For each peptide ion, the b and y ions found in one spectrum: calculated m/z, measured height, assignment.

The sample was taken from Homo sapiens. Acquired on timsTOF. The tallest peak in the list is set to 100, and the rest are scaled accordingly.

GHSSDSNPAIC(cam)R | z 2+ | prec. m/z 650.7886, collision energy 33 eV
```text
* pic 195.088 / 38 b(2)
* pic 282.120 / 42 b(3)
* pic 335.150 / 49 y(2)
* pic 448.234 / 59 y(3)
* pic 484.179 / 35 b(5)
* pic 571.211 / 26 b(6)
* pic 616.324 / 100 y(5)
* pic 685.254 / 31 b(7)
* pic 730.366 / 31 y(6)
* pic 782.306 / 16 b(8)
* pic 817.398 / 22 y(7)
* pic 853.344 / 26 b(9)
* pic 932.425 / 46 y(8)
* pic 966.428 / 49 b(10)
* pic 1019.457 / 22 y(9)
* pic 1106.490 / 78 y(10)
```

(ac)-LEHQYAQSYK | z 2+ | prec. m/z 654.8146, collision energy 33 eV
```text
* pic 310.176 / 30 y(2)
* pic 397.208 / 31 y(3)
* pic 525.267 / 71 y(4)
* pic 596.304 / 53 y(5)
* pic 784.362 / 42 b(6)
* pic 912.421 / 84 b(7)
* pic 999.453 / 87 b(8)
* pic 1162.516 / 100 b(9)
```

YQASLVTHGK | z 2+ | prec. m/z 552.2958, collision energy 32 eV
```text
* pic 292.129 / 23 b(2)
* pic 341.193 / 69 y(3)
* pic 363.166 / 38 b(3)
* pic 442.241 / 78 y(4)
* pic 541.309 / 52 y(5)
* pic 654.393 / 67 y(6)
* pic 741.425 / 24 y(7)
* pic 812.462 / 100 y(8)
* pic 940.521 / 15 y(9)
```

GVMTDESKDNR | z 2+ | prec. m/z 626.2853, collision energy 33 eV
```text
* pic 289.162 / 87 y(2)
* pic 389.185 / 20 b(4)
* pic 404.189 / 15 y(3)
* pic 504.212 / 21 b(5)
* pic 532.284 / 17 y(4)
* pic 619.316 / 100 y(5)
* pic 633.255 / 16 b(6)
* pic 720.287 / 12 b(7)
* pic 748.358 / 44 y(6)
* pic 848.382 / 24 b(8)
* pic 863.385 / 76 y(7)
* pic 963.409 / 25 b(9)
* pic 964.433 / 45 y(8)
* pic 1077.452 / 13 b(10)
* pic 1095.474 / 75 y(9)
* pic 1194.542 / 17 y(10)
```

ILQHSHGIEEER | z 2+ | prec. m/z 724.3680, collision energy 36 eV
```text
* pic 304.162 / 33 y(2)
* pic 355.234 / 16 b(3)
* pic 433.204 / 28 y(3)
* pic 492.293 / 52 b(4)
* pic 562.247 / 55 y(4)
* pic 579.325 / 33 b(5)
* pic 675.331 / 16 y(5)
* pic 716.384 / 22 b(6)
* pic 732.352 / 80 y(6)
* pic 773.405 / 14 b(7)
* pic 869.411 / 37 y(7)
* pic 886.489 / 22 b(8)
* pic 956.443 / 20 y(8)
* pic 1015.532 / 26 b(9)
* pic 1093.502 / 100 y(9)
* pic 1144.575 / 23 b(10)
* pic 1221.561 / 19 y(10)
* pic 1273.617 / 17 b(11)
```

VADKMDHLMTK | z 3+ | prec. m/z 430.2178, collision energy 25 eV
```text
* pic 248.160 / 61 y(2)
* pic 315.176 / 100 y(5)(2+)
* pic 372.689 / 70 y(6)(2+)
* pic 379.201 / 32 y(3)
* pic 399.184 / 69 b(7)(2+)
* pic 438.209 / 75 y(7)(2+)
* pic 492.285 / 53 y(4)
* pic 502.257 / 62 y(8)(2+)
* pic 521.246 / 65 b(9)(2+)
* pic 559.770 / 64 y(9)(2+)
* pic 571.770 / 70 b(10)(2+)
* pic 595.289 / 65 y(10)(2+)
* pic 629.344 / 52 y(5)
* pic 660.302 / 28 b(6)
* pic 744.371 / 78 y(6)
* pic 797.361 / 23 b(7)
* pic 875.411 / 32 y(7)
* pic 1118.533 / 16 y(9)
```

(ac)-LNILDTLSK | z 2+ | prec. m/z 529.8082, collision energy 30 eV
```text
* pic 234.145 / 47 y(2)
* pic 270.145 / 32 b(2)
* pic 347.229 / 25 y(3)
* pic 383.229 / 18 b(3)
* pic 448.277 / 19 y(4)
* pic 496.313 / 14 b(4)
* pic 563.304 / 56 y(5)
* pic 676.388 / 100 y(6)
* pic 712.388 / 17 b(6)
* pic 789.472 / 36 y(7)
* pic 825.472 / 23 b(7)
* pic 903.515 / 59 y(8)
```